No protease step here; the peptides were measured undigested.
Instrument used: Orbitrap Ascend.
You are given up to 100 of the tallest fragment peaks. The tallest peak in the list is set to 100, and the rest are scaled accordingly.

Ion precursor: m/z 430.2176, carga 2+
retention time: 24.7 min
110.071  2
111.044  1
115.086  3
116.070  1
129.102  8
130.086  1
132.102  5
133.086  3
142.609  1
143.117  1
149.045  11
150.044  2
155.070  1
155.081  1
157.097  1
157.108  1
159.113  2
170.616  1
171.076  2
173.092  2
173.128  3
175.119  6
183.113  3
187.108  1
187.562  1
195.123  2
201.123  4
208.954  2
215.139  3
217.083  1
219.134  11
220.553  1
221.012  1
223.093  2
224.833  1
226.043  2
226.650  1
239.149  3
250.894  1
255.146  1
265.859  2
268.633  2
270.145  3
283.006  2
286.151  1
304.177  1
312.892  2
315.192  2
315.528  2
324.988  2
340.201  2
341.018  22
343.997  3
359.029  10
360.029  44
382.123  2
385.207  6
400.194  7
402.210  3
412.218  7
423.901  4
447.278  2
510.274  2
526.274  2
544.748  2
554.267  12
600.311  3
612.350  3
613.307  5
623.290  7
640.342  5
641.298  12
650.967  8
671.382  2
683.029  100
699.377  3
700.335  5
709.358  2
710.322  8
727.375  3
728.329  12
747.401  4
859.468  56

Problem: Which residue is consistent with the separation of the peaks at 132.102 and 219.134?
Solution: The residue matching the gap of 87.032 is serine (S), residue mass 87.032.

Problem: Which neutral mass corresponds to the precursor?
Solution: 858.421 Da, i.e. (m/z − 1.00728) × 2.

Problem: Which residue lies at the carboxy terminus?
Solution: That is leucine or isoleucine (L/I).

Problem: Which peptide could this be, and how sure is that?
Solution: REGGPGSSL [0.99]

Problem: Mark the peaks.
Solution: 132.102 y1; 201.123 y2-H2O; 219.134 y2; 268.633 b6-H2O++; 286.151 b2; 400.194 b4; 526.274 a6; 554.267 b6; 613.307 a7; 623.290 b7-H2O; 641.298 b7; 700.335 a8; 710.322 b8-H2O; 728.329 b8

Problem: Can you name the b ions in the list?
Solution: b2, b4, b6, b7 and b8.